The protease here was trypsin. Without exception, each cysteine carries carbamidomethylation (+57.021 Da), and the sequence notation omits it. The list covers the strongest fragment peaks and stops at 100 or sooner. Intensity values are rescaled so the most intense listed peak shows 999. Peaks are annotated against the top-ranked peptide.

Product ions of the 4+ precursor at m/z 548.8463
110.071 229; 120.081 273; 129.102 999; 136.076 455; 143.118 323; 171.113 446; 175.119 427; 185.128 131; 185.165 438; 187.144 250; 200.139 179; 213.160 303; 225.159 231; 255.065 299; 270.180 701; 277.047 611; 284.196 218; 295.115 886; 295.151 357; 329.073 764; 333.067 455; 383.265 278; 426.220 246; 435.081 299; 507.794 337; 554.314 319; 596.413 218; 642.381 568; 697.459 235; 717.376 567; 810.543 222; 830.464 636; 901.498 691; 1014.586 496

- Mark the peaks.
  internal LVG (270.18); y7 (901.50); y6 (830.46); y11++ (642.38); y5 (717.38); y8 (1014.59); immonium Y (136.08); internal LG (171.11); internal LV-CO (185.17); y1 (175.12); y2-NH3 (295.15); y8++ (507.79); internal LG-CO (143.12); y4 (554.31); internal LV (213.16); internal LVGL (383.27); y3 (426.22); b7 (697.46); immonium H (110.07); b8 (810.54); b6 (596.41); internal LLG (284.20); b2 (200.14); internal LA (185.13)

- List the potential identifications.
  AKLLGLTLVGLVLALYKNHR (very high, 99%)

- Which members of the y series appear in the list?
  y1, y3, y4, y5, y6, y7, y8 and y11.

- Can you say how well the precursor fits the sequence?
  By calculation the m/z is 548.8465, which means an error of -0.4 ppm.

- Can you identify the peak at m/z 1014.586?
  The peak at m/z 1014.586 comes from y8, that is, the last 8 residues (LALYKNHR), charge 1+.

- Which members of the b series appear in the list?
  b2, b6, b7 and b8.